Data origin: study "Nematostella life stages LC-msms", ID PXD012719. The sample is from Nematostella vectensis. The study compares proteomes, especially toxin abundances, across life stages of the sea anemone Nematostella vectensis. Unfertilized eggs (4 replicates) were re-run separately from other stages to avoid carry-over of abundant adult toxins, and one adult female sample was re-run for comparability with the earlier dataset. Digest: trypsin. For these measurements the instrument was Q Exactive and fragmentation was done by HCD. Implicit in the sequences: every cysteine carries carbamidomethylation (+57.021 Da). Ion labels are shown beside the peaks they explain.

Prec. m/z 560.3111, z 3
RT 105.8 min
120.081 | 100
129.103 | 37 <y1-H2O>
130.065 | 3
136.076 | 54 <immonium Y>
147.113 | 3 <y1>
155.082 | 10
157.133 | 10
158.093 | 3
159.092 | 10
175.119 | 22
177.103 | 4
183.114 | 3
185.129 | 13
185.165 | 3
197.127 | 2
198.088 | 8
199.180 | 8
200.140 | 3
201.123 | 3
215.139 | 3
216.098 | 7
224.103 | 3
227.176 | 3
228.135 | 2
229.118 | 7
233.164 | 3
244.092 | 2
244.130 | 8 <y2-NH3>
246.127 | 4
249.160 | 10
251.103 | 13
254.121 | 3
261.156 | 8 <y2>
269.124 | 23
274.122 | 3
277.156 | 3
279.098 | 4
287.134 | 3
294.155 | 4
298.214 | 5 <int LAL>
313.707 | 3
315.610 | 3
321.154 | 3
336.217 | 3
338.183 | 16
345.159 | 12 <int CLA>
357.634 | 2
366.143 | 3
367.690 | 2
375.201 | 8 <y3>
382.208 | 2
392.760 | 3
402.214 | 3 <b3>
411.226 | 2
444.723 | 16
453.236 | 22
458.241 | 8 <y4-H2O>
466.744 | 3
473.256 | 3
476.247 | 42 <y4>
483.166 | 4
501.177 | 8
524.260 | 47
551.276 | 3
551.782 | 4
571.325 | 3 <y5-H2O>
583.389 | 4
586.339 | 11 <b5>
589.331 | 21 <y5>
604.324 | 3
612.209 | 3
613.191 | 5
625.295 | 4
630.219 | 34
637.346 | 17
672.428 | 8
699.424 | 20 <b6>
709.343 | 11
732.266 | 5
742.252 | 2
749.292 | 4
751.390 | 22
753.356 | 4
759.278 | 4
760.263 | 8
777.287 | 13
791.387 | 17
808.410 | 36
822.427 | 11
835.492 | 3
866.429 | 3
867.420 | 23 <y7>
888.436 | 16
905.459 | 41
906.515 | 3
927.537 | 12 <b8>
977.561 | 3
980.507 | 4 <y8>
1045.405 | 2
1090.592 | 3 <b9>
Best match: VK[Methyl]CLALLDYLTNNK
Certainty: 0.85
Modifications: methylation on K2; Calculated monoisotopic mass: 1677.9124 Da; Error: -0.5 ppm; Matched intensity: 28%; Backbone bonds with an ion: 10 of 13; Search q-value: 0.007; From protein: Vitellogenin (NEMVEDRAFT_v1g205229, A7S177); Protein's organism: Nematostella vectensis; Observed mass: 1677.911 Da; Order not shown by the fragments: V1-C3, L4-A5